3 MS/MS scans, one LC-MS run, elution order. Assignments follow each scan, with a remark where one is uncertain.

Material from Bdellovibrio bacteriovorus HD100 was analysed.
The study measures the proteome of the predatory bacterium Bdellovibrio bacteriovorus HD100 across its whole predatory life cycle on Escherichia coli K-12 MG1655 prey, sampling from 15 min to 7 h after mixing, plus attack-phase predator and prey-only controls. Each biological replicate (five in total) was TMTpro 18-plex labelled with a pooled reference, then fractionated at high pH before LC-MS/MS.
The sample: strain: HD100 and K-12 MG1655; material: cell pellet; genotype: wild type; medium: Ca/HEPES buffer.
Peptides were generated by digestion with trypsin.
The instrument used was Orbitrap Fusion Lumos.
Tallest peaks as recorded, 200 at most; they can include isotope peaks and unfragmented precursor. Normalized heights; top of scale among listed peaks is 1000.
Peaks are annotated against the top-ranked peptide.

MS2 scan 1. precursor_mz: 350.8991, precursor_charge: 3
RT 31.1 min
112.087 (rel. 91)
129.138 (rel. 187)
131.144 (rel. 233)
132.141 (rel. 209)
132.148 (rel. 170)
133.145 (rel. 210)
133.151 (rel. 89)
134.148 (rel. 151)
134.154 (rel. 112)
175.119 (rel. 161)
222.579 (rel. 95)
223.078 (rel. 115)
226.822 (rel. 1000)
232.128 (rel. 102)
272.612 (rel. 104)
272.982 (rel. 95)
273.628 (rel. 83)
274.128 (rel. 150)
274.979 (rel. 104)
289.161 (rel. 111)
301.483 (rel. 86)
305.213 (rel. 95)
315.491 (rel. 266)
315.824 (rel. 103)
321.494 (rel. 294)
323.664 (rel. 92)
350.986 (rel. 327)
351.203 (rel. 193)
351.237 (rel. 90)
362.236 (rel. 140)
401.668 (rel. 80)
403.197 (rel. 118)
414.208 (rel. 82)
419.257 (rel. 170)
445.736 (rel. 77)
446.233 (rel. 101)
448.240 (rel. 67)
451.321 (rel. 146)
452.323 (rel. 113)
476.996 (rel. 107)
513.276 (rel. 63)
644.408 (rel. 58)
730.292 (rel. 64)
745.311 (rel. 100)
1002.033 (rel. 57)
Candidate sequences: unidentified
Neutral mass: 1049.675 Da

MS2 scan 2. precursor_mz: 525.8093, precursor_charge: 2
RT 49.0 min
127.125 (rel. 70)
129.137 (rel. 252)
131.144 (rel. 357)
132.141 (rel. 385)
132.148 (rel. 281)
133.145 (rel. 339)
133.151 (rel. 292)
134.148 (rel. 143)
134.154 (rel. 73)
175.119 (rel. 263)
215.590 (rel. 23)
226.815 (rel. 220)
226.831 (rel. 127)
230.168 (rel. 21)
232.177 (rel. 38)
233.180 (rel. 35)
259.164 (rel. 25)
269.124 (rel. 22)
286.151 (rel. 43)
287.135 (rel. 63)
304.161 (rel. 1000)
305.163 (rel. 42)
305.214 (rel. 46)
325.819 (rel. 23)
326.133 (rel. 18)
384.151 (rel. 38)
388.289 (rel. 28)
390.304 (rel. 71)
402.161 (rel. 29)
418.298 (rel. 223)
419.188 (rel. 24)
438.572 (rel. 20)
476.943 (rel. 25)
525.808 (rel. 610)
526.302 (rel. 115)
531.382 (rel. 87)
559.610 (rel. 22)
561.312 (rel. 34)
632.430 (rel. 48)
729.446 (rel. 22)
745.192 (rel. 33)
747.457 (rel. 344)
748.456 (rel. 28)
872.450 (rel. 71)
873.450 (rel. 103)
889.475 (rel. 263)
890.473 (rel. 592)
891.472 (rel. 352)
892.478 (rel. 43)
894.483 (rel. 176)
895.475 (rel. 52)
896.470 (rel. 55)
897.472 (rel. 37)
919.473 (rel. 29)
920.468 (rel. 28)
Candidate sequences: no peptide assigned
Neutral mass: 1049.604 Da

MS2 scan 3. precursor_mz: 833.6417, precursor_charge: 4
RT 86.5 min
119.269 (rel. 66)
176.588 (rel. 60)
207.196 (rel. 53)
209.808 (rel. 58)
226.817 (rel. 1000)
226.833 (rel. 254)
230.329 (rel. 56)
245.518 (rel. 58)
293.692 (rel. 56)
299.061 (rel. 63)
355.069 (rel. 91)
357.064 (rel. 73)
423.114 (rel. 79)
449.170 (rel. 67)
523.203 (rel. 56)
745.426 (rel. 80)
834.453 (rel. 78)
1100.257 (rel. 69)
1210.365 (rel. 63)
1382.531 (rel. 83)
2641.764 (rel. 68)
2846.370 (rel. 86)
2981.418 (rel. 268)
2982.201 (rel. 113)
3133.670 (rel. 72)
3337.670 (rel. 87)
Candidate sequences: unknown
Neutral mass: 3330.538 Da